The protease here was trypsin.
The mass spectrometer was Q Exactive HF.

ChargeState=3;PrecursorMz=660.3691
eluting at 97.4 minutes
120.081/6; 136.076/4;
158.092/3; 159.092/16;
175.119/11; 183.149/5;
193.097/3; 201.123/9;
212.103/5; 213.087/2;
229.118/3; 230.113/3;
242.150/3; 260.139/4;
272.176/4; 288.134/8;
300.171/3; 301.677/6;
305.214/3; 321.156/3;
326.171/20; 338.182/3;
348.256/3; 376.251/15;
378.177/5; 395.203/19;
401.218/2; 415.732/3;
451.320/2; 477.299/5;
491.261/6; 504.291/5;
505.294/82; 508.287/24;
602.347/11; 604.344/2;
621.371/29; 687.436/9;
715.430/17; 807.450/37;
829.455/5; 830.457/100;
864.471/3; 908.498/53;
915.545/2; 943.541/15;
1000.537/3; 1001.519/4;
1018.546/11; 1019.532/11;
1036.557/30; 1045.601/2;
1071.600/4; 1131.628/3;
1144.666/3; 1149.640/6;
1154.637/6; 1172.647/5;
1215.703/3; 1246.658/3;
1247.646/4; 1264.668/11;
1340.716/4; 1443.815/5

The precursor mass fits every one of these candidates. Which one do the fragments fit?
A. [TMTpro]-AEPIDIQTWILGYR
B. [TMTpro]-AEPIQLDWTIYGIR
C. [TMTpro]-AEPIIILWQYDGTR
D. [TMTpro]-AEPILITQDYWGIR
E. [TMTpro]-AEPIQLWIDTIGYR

[TMTpro]-AEPIDIQTWILGYR, candidate A. Tally of matched b and y ions: 18 for A, 10 for B, 6 for C, 6 for D and 9 for E.

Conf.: confident
Explained peaks: 136.076 [immonium Y]; 158.092 [y1-NH3]; 159.092 [immonium W]; 175.119 [y1]; 201.123 [internal-ID-CO]; 212.103 [internal-QT-H2O]; 229.118 [internal-ID]; 230.113 [internal-QT]; 242.150 [internal-IQ]; 260.139 [internal-TW-CO]; 272.176 [internal-WI-CO]; 288.134 [internal-TW]; 300.171 [internal-WI]; 305.214 [cleaved tag]; 321.156 [y2-NH3]; 326.171 [internal-PID]; 338.182 [y2]; 348.256 [a1]; 376.251 [b1]; 378.177 [y3-NH3]; 395.203 [y3]; 401.218 [internal-TWI]; 477.299 [a2]; 491.261 [y4-NH3]; 505.294 [b2]; 508.287 [y4]; 602.347 [b3]; 604.344 [y5-NH3]; 621.371 [y5]; 687.436 [a4]; 715.430 [b4]; 807.450 [y6]; 830.457 [b5]; 908.498 [y7]; 915.545 [a6]; 943.541 [b6]; 1018.546 [y8-H2O]; 1019.532 [y8-NH3]; 1036.557 [y8]; 1071.600 [b7]; 1131.628 [y9-H2O]; 1149.640 [y9]; 1154.637 [b8-H2O]; 1172.647 [b8]; 1246.658 [y10-H2O]; 1247.646 [y10-NH3]; 1264.668 [y10]; 1340.716 [b9-H2O]